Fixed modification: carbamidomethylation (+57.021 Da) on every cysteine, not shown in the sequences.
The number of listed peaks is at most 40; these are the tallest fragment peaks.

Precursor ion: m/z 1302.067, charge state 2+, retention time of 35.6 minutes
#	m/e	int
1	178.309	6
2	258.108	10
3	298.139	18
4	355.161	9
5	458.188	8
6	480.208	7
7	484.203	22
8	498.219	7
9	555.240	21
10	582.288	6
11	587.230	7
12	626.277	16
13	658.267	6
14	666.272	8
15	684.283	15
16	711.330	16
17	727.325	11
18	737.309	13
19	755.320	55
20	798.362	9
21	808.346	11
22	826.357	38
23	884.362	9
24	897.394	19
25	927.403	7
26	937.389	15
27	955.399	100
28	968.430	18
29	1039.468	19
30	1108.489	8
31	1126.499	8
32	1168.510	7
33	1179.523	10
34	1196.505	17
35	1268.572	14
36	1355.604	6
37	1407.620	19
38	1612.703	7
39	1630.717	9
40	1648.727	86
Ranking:
  EAPAEGEAAEPGSPTAAEGEAASAASSTS - highly likely
Modified residues: none | Molecular formula: C104H163N29O49 | Calculated mass: 2602.1154 Da | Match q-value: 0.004 | Protein's organism: Homo sapiens | Cleavage: one end was not made by the enzyme
Explained peaks: b10 955.399; y19 1648.727; b8 755.320; b9 826.357; internal PAEGE 484.203; b6 555.240; y16 1407.620; b3 298.139; b13 1196.505; b10-H2O 937.389; b7 684.283; b8-H2O 737.309; b9-H2O 808.346; a8 727.325; internal AEG 258.108; a9 798.362; y19-H2O 1630.717; internal PAEG 355.161; b7-H2O 666.272; b5 498.219; a10 927.403; b5-H2O 480.208; a13 1168.510

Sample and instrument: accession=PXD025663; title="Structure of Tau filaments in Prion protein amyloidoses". The origin of the sample is Homo sapiens. Cleavage enzyme: trypsin. Which instrument and fragmentation? Orbitrap Fusion Lumos and HCD.